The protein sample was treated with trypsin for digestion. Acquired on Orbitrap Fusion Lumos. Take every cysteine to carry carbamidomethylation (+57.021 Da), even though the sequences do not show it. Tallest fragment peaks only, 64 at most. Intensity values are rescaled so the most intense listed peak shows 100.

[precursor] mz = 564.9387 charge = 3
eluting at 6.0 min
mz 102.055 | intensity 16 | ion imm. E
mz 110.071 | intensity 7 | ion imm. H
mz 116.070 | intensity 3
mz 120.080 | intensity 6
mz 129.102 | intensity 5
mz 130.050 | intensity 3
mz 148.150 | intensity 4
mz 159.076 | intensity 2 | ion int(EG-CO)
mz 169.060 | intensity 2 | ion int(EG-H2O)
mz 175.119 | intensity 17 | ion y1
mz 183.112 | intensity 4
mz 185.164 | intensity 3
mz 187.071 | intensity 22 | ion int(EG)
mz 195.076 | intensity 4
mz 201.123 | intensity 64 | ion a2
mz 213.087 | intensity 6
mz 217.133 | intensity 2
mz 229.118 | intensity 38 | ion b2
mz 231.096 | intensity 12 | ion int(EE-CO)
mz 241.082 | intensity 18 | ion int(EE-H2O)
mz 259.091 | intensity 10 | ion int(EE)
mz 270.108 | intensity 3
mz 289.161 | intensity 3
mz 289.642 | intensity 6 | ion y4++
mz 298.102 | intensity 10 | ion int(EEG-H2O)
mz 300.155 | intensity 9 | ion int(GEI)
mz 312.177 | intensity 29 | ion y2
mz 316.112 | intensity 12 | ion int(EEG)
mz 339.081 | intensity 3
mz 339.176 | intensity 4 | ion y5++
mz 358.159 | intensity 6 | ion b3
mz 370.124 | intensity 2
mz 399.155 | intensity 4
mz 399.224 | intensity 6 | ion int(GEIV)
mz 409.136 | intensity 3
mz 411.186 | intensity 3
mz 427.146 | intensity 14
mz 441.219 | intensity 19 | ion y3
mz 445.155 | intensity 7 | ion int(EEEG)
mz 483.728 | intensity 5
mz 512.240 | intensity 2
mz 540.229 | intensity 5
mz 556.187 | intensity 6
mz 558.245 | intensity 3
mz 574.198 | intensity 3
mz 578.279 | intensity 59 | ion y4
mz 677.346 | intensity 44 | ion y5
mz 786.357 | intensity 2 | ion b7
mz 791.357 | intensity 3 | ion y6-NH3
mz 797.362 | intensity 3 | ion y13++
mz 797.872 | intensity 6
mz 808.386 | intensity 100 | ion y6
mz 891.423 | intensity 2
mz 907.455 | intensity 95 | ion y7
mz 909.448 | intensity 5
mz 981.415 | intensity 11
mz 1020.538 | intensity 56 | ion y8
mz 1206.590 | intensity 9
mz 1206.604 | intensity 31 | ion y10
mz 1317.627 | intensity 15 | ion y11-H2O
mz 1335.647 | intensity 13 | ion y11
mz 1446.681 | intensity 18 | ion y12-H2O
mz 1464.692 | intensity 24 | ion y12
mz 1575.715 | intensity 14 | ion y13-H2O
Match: VEEEGEIVMVHEHR
Est. probability: 99%
Modifications: none | Molecular formula: C71H113N21O25S | Calculated monoisotopic mass: 1691.7937 Da | Backbone bonds with an ion: 12 of 13 | Neutral mass: 1691.794 Da | Residues whose order the peaks leave open: G5-E6